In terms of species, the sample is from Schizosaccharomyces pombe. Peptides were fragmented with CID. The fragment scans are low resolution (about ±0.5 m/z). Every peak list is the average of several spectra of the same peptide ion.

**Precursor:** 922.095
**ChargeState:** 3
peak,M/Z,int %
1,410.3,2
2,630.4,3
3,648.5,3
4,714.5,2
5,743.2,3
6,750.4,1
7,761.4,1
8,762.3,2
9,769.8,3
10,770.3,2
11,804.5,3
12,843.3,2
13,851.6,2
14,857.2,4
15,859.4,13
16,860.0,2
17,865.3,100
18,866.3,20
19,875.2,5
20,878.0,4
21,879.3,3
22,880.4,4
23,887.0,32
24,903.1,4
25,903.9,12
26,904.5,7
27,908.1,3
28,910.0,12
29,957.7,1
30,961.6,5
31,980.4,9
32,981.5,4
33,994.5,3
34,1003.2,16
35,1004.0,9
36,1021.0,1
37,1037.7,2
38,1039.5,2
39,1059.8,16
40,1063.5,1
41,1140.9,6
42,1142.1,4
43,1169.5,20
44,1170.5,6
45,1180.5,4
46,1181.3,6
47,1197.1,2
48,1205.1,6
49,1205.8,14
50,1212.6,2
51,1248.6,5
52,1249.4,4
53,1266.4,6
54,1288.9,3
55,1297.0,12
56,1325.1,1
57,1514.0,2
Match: GNPSAGYLC[+57.0215]C[+57.0215]FDTLEVPIIHNGDSK
Match probability: 0.99
Modifications: carbamidomethylation on C9 and carbamidomethylation on C10
Chemical formula: C119H182N32O40S2
Monoisotopic mass: 2763.2633 Da
Intensity explained: 51%
Bonds covered: 10 of 24
Protein: Methylthioribulose-1-phosphate dehydratase-like protein (SPAC9.06c, Q9UT22)
Protein positions: 120-144
Organism: Schizosaccharomyces pombe
Annotated peaks:
m/z 770.3: y7
m/z 980.4: y9
m/z 1003.2: y17++
m/z 1059.8: y18++
m/z 1140.9: y19++
m/z 1169.5: y20++
m/z 1205.1: y21++
m/z 1248.6: y22++
m/z 1297.0: y23++
m/z 865.3: y23+++
m/z 1266.4: b23++
m/z 410.3: b5-NH3
m/z 630.4: b7-NH3
m/z 859.4: y23-H2O+++ or y23-NH3+++
m/z 981.5: y9 M+1